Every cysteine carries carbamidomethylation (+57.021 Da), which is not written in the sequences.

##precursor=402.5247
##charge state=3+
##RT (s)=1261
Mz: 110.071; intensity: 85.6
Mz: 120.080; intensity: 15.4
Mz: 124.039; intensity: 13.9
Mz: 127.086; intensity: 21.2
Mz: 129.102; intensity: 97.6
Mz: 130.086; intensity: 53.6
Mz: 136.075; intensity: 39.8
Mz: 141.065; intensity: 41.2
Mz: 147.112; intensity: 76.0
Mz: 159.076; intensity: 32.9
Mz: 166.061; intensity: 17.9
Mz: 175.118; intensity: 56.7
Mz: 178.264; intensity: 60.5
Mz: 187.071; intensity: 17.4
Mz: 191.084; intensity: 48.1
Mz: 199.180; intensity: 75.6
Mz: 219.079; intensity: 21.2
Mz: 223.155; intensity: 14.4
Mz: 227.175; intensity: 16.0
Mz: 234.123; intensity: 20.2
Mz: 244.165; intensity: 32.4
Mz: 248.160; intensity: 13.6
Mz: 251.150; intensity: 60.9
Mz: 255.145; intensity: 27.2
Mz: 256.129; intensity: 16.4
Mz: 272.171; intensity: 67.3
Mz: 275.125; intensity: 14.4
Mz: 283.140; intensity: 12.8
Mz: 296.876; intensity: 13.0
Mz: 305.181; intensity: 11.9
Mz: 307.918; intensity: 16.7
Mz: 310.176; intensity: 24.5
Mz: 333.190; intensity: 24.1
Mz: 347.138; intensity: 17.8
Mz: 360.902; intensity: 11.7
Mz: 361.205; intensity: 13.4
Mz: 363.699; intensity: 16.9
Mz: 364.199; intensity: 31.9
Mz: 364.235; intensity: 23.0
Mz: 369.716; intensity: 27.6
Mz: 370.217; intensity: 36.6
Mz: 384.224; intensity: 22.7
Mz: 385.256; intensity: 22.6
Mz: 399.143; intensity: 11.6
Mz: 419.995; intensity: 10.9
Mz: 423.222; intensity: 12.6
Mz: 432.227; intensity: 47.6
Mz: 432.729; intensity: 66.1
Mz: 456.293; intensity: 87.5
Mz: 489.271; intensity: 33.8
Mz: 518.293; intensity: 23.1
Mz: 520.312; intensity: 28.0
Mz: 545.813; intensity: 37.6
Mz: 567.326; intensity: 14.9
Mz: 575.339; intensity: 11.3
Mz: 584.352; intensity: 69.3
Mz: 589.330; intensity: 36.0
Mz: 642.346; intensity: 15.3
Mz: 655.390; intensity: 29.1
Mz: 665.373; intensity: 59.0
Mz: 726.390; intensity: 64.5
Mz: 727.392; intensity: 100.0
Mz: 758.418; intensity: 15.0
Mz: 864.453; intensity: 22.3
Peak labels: 129.102: y1-H2O, 110.071: immonium H, 147.112: y1, 130.086: y1-NH3, 136.075: immonium Y, 159.076: a2, 520.312: y4, 310.176: y2, 187.071: b2, 758.418: y6
Proposed peptide: GETCHTPLYK (99%)
Calculated mass: 1204.5547 Da | Precursor mass error: -2.0 ppm | Bonds covered: 5 of 9 | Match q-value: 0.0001 | Protein: Contactin associated protein 1 (CNTNAP1, A0A096P5U7) | Position in protein: 573-582 | Measured neutral mass: 1204.552 Da | Order taken from the database: G1-E2, T3-C4, H5-T6, P7-L8
Further peaks fit a co-eluting peptide: M[Oxidation]AQALPR, charge 2, m/z 401.71; its peaks: 175.118: y1, 219.079: b2, 272.171: y2, 347.138: b3, 385.256: y3, 456.293: y4, 584.352: y5, 655.390: y6

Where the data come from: Baboons were injected in the striatum with small or large alpha-synuclein proteopathic seeds purified from Parkinson's disease brains to study prion-like spreading in primates. Proteomics of the putamen (local) and entorhinal cortex (distant) was performed to assess temporal and spatial responses to seed injection. Sample conditions: organism: Papio (baboon). Proteins were digested with trypsin. Run on Orbitrap Fusion Lumos, fragmented with HCD.